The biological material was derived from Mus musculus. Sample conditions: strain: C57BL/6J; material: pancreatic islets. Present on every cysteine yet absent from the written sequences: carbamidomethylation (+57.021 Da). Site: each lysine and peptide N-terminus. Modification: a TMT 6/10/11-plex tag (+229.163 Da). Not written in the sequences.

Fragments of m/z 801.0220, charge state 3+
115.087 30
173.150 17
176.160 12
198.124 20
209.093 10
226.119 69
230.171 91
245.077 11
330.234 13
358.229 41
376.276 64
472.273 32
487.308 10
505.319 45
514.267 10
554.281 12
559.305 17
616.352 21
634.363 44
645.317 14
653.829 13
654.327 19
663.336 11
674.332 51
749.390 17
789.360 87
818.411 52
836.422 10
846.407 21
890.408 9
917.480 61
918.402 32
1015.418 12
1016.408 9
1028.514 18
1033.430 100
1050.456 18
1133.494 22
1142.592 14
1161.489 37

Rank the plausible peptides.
{"QNSDDEDQPQVS[Phospho]DEEK": "secure, 99%"}

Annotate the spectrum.
internal QP-CO at 198.124, internal QP at 226.119, whole tag at 230.171, internal DE at 245.077, a1 at 330.234, b1 at 358.229, y1 at 376.276, b2 at 472.273, y2-H2O at 487.308, y2 at 505.319, b3 at 559.305, y3-H2O at 616.352, y3 at 634.363, b4 at 674.332, y4 at 749.390, b5 at 789.360, y5-H3PO4 at 818.411, a6 at 890.408, y6-H3PO4 at 917.480, b6 at 918.402, b7-NH3 at 1016.408, b7 at 1033.430, a8 at 1133.494, y8-H3PO4 at 1142.592, b8 at 1161.489

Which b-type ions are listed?
b1, b2, b3, b4, b5, b6, b7 and b8.

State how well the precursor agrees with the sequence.
m/z calculated: 801.0197. Resulting error: +2.9 ppm.

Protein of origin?
RNA polymerase-associated protein LEO1 (Leo1, Q5XJE5), residues 228 to 243.